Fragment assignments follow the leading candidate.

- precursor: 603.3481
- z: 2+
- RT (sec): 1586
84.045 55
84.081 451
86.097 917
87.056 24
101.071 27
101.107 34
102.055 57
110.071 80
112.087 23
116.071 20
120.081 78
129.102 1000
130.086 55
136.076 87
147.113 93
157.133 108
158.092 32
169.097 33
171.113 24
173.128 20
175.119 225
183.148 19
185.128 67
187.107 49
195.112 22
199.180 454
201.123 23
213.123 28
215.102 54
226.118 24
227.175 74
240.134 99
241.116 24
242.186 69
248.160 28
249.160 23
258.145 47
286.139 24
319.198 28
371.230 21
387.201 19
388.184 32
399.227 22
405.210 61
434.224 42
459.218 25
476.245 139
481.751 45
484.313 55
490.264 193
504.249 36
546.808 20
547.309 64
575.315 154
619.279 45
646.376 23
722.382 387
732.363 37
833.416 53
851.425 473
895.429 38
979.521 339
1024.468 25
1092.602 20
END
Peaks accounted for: 175.119 = y1, 405.210 = y3, 476.245 = y4, 575.315 = y5, 722.382 = y6, 851.425 = y7, 979.521 = y8, 490.264 = y8^2, 1092.602 = y9, 546.808 = y9^2, 227.175 = b2, 484.313 = b4, 158.092 = y1-17, 387.201 = y3-18, 388.184 = y3-17, 459.218 = y4-17, 833.416 = y7-18, 481.751 = y8-17^2, 199.180 = a2, 171.113 = int. VA, 240.134 = int. KE-18, 242.186 = int. IK, 258.145 = int. KE, 371.230 = int. IKE, 84.045 = immonium E-18, 84.081 = immonium K-17, 86.097 = immonium L/I, 101.107 = immonium K, 102.055 = immonium E, 112.087 = immonium R-17, 120.081 = immonium F
Candidates: {"IIKEFVATER": "secure, 99%"}
Molecular formula: C55H92N14O16 | Intensity explained: 67% | Bond coverage: 8 of 9 | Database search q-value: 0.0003 | Organism: Saccharomyces cerevisiae | Measured neutral mass: 1204.682 Da | Stretches of unproven order: T8-E9

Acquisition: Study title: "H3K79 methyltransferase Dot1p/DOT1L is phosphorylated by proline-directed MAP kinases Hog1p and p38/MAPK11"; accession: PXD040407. Taxonomy: Saccharomyces cerevisiae. Sample conditions: material: purified Dot1p protein (gel band). Proteins were digested with trypsin. The experiment used Q Exactive HF as its mass spectrometer.